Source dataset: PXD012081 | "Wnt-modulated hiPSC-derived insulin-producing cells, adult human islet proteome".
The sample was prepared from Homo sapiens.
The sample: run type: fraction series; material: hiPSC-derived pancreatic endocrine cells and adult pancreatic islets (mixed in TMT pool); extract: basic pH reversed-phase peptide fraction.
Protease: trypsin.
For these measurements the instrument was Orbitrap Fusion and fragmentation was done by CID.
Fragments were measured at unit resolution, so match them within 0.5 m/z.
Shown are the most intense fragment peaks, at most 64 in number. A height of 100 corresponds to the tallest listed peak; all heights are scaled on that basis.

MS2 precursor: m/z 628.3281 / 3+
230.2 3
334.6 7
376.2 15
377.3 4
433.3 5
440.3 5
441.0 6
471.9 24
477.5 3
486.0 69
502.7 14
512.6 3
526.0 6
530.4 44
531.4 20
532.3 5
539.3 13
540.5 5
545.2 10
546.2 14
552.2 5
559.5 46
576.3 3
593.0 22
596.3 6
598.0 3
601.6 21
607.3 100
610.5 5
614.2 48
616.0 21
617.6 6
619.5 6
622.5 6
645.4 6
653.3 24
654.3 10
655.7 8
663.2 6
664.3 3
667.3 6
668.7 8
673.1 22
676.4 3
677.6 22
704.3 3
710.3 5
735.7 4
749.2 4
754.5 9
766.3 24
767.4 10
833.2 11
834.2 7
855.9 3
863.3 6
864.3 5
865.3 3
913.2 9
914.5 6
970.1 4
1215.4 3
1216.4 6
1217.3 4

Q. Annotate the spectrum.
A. 376.2 [y1+ +K(tmt)], 539.3 [y2+ +Y], 653.3 [y3+ +N], 766.3 [y4+ +L], 704.3 [b3+ +(tmt)-WC(cam)Q], 833.2 [b4+ +E], 486.0 [b5++ +H], 559.5 [b6++ +F], 616.0 [b7++ +L], 673.1 [b8++ +N], 754.5 [b9++ +Y], 377.3 [y1+ iso1], 540.5 [y2+ iso1], 767.4 [y4+ iso1], 834.2 [b4+ iso1]

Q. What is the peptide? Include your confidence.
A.
1) (tmt)-WC(cam)QEHFLNYK(tmt), 99%

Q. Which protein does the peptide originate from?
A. Probable ATP-dependent RNA helicase DHX35 (DHX35, Q9H5Z1), residues 564 to 573.

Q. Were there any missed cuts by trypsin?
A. None.